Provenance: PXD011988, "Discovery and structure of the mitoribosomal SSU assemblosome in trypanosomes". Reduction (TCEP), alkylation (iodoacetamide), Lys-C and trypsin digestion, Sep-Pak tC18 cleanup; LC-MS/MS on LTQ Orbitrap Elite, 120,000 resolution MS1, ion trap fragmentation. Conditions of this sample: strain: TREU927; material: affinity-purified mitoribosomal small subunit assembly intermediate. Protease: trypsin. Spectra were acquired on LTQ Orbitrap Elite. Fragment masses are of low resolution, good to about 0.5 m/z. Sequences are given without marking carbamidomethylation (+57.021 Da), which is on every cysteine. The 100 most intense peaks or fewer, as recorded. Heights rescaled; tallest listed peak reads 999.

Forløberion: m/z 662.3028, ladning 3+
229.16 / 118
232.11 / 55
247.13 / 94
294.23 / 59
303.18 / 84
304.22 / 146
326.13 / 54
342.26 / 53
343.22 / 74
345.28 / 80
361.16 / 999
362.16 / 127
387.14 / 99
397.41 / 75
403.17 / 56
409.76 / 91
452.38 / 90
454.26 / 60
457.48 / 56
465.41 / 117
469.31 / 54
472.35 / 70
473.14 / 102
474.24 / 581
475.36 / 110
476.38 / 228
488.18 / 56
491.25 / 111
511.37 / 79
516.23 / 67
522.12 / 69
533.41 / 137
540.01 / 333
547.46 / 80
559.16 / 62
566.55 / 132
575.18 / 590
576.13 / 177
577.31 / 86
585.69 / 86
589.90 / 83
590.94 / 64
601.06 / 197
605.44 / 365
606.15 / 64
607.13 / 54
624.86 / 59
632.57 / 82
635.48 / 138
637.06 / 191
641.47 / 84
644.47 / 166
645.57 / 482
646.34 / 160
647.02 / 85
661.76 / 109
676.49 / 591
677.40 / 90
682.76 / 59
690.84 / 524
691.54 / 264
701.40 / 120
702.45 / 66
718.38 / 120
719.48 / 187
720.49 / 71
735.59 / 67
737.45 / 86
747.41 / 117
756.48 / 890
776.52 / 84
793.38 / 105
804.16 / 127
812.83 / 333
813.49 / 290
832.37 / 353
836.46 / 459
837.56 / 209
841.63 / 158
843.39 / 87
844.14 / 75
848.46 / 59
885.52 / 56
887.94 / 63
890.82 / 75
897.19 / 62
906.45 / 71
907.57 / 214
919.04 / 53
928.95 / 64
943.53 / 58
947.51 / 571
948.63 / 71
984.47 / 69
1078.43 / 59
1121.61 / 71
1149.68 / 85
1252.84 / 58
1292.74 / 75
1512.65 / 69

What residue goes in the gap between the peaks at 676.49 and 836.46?
The gap comes to 159.97. The residue that fits is cysteine (C) with carbamidomethylation, residue mass 160.03.

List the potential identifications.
{"QFQTDVIDMACAMLGER": "secure"}

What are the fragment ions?
303.18: y5++ | 304.22: y2 | 343.22: y3-H2O | 361.16: y3 | 362.16: y3 isotope | 387.14: b3-NH3 | 454.26: y8++ | 465.41: b8-H2O++ | 474.24: y4 | 475.36: y4 isotope | 540.01: b9++ | 566.55: b10-H2O++ | 575.18: b10++ | 605.44: y5 | 624.86: y11-H2O++ | 676.49: y6 | 677.40: y6 isotope | 690.84: b12++ | 701.40: b6-H2O | 719.48: b6 | 720.49: b6 isotope | 747.41: b13-H2O++ | 756.48: b13++ | 804.16: b14-H2O++ | 812.83: b14++ | 832.37: b7 | 836.46: y7 | 837.56: y7 isotope | 841.63: b15++ | 907.57: y8 | 928.95: y16++ | 947.51: b8 | 948.63: b8 isotope | 1078.43: b9 | 1149.68: b10

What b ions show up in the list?
b6, b7, b8, b9, b10, b12, b13, b14 and b15.

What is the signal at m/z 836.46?
m/z 836.46, ion y7, the last 7 residues (CAMLGER), charge 1+.